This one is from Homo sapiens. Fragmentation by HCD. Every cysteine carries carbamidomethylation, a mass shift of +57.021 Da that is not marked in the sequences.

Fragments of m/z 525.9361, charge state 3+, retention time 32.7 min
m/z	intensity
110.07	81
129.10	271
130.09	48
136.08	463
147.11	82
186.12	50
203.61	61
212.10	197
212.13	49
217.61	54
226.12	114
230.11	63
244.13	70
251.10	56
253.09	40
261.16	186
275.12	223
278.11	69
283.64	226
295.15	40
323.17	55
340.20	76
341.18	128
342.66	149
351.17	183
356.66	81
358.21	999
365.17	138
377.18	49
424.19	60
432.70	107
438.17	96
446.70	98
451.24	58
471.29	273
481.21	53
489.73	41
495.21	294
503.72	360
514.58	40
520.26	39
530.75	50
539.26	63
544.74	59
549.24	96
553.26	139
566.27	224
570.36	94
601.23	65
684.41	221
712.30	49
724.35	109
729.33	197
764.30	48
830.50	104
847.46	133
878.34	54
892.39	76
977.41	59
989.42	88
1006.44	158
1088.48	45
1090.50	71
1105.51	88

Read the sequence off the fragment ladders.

The neutral mass of the precursor (m/z 525.9361, 3+) is 1574.786 Da.

Series: y; read from: C-terminus; start: water plus a proton (19.018):
y1 147.11: +128.09 = K
y2 261.16: +114.05 = N
y3 358.21: +97.05 = P
y4 471.29: +113.08 = L/I
y5 570.36: +99.07 = V
y6 684.41: +114.05 = N
y7 847.46: +163.05 = Y
Difference between MH+ and the last y ion: 728.33 = an unresolved gap

b-ion ladder, read starting at the N-terminus, from a single proton (1.007):
b2 186.12: +185.11 = a gap that could be G + K
b? 451.24: +265.12 = a gap that could be H + Q
b? 566.27: +115.03 = D
b? 729.33: +163.06 = Y
b? 892.39: +163.06 = Y
b? 1006.44: +114.05 = N
b? 1105.51: +99.07 = V

From these steps alone: [185.11][265.12]DYYNVLPNK. Read L as L or I.

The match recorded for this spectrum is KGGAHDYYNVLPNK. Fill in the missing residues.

KG accounts for the 185.11 gap (calc. 185.116).
GAH accounts for the 265.12 gap (calc. 265.117).
Whole peptide: calculated 1574.784 Da, measured 1574.786.

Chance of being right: 0.99
Identified fragments:
mz,ion
110.07,immonium H
129.10,y1-H2O+
130.09,y1-NH3+
136.08,immonium Y
147.11,y1+
186.12,b2+
212.10,internal PN
217.61,b5-NH3++
226.12,b5++
244.13,y2-NH3+
253.09,internal HD
261.16,y2+
275.12,b6-NH3++
278.11,internal YN
283.64,b6++
340.20,y3-H2O+
341.18,y3-NH3+
356.66,b7-NH3++
358.21,y3+
365.17,b7++
377.18,internal YNV
446.70,b8++
451.24,b5+
471.29,y4+
495.21,b9-NH3++
503.72,b9++
520.26,p-NH3+++
544.74,b10-NH3++
549.24,b6-NH3+
553.26,b10++
566.27,b6+
570.36,y5+
684.41,y6+
712.30,b7-NH3+
724.35,y13++
729.33,b7+
847.46,y7+
892.39,b8+
989.42,b9-NH3+
1006.44,b9+
1088.48,b10-NH3+
1105.51,b10+